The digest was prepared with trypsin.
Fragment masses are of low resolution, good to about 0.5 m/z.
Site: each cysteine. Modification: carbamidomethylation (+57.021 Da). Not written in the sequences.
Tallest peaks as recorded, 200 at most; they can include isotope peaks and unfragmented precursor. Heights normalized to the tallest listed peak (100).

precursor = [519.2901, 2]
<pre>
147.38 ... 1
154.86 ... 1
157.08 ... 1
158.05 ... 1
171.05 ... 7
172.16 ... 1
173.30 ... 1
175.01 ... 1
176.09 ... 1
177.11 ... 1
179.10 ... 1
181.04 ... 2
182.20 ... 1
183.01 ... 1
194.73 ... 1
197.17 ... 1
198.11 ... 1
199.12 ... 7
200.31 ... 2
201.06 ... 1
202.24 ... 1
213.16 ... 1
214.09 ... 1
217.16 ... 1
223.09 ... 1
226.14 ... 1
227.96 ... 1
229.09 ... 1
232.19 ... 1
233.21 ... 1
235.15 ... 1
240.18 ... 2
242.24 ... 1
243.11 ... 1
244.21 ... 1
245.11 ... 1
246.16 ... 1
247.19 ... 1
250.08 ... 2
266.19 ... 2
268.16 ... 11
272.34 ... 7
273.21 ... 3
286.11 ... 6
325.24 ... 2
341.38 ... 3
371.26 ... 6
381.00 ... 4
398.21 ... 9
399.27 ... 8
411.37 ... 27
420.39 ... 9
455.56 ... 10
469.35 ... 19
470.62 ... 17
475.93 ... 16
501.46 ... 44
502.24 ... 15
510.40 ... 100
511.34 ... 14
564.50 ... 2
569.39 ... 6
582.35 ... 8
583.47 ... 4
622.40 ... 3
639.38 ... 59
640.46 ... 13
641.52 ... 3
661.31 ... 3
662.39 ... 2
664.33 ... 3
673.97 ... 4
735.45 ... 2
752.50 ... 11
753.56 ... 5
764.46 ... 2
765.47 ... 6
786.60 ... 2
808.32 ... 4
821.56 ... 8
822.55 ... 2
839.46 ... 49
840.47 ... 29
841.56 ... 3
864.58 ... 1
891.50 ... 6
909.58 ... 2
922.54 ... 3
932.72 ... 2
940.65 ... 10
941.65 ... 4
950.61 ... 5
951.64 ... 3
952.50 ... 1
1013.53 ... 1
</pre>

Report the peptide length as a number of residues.
11 residues long.

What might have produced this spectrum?
PTSLGLAGGHK
Reliability: very strong, 99%
Close rivals: n/a

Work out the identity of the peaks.
171.05 a2
181.04 b2-H2O
199.12 b2
268.16 b3-H2O
286.11 b3
371.26 a4
398.21 y4
399.27 b4
411.37 y9-H2O^2
420.39 y9^2
469.35 y5
510.40 prec-H2O^2
569.39 b6
582.35 y6
639.38 y7
752.50 y8
753.56 y8+i
821.56 y9-H2O
822.55 y9-H2O+i
839.46 y9
840.47 y9+i
891.50 b10
922.54 y10-H2O
940.65 y10
941.65 y10+i

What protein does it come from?
Protein capicua homolog (CIC, Q96RK0), residues 1192 to 1202.

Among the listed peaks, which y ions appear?
y4, y5, y6, y7, y8, y9 and y10.